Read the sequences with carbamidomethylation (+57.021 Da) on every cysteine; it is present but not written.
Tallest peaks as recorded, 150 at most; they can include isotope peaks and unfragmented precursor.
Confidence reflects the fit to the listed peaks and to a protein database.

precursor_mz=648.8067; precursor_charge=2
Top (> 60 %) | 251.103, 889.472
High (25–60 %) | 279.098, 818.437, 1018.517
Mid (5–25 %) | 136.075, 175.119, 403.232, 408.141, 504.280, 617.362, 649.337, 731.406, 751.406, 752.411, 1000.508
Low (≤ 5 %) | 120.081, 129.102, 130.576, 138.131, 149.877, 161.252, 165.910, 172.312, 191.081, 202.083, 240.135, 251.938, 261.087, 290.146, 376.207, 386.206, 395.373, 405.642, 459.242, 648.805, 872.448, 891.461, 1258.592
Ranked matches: {"DYEASNLTLDR": "99%"}
Modifications: none; Molecular formula: C54H85N15O22; Error: -0.4 ppm; Explained intensity: 86%; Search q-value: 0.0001; Protein's organism: Trichoplusia ni; Precursor neutral mass: 1295.599 Da
Matched peaks: imm Y 136.075 | y1 175.119 | internal SN 202.083 | a2 251.103 | b2-H2O 261.087 | b2 279.098 | y2 290.146 | y3-NH3 386.206 | y3 403.232 | b3 408.141 | y4 504.280 | y5 617.362 | precursor^2 648.805 | y6 731.406 | y7 818.437 | y8-NH3 872.448 | y8 889.472 | y9-H2O 1000.508 | y9 1018.517

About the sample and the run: Species in the dataset: Spodoptera frugiperda and Trichoplusia ni. Experimental condition: strain: High Five; material: cells; extract: tryptic peptides, high pH reversed-phase prefractionated; method: MaxQuant Andromeda peak list, HCD FTMS. Digestion of the proteins employed trypsin. Charge deconvolution was applied to those fragments whose charge was readable.